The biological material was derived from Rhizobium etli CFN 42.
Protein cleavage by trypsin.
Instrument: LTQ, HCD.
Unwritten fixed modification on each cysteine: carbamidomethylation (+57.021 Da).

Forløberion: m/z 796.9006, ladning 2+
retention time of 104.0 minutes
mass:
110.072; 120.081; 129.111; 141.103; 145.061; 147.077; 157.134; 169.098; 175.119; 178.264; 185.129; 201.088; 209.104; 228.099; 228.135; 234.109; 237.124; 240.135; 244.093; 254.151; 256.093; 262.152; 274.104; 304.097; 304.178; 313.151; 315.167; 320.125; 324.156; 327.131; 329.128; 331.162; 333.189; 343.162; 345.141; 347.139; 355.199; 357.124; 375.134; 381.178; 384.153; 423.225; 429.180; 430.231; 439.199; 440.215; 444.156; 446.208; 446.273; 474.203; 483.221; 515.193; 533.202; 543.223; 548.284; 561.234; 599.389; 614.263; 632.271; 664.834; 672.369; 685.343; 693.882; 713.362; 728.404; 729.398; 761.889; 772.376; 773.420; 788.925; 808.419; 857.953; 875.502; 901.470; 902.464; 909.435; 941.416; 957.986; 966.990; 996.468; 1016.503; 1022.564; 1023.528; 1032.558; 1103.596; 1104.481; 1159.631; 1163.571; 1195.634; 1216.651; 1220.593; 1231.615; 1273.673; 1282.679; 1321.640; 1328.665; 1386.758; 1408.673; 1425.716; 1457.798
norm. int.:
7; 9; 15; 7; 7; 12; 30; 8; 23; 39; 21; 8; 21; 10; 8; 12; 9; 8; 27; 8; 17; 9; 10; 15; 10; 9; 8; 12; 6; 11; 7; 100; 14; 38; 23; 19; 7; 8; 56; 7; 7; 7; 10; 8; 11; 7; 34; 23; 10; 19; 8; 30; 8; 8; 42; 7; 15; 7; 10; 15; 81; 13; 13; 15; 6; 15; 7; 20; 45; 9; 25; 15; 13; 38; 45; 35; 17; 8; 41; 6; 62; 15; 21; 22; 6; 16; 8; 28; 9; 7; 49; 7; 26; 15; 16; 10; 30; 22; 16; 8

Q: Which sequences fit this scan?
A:
* ALSTGFNETPELASR | 99%

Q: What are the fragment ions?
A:
120.081 → F immonium
157.134 → a2
175.119 → y1
185.129 → b2
254.151 → b3-H2O
262.152 → y2
327.131 → int NET-H2O
333.189 → y3
345.141 → int NET
355.199 → b4-H2O
430.231 → b5
446.273 → y4
672.369 → y6
773.420 → y7
902.464 → y8
1016.503 → y9
1163.571 → y10
1220.593 → y11
1321.640 → y12
1408.673 → y13